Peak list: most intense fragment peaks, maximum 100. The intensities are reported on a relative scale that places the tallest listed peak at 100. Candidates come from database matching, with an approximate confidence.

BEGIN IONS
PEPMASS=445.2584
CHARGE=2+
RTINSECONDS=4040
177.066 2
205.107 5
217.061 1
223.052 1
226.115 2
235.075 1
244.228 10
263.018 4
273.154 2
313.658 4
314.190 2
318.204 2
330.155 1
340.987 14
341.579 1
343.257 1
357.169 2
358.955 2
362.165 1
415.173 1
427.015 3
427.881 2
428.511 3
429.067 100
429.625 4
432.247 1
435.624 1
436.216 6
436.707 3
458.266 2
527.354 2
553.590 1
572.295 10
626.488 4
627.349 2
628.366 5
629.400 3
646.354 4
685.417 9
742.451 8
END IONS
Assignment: FGINTLPK (very likely)
Mods: none
Calculated mass: 888.5069 Da
Intensity explained: 11%
Backbone bonds with an ion: 3 of 7
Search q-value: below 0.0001
Order taken from the database: I3-L6, P7-K8
Fragment matches: 685.42: y(6); 742.45: y(7); 646.35: b(6); 628.37: b(6)-H2O

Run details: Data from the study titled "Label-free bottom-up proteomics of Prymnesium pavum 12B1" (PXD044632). The specimen is from Prymnesium parvum. The proteins had been digested by trypsin. Instrument: Orbitrap Fusion, CID.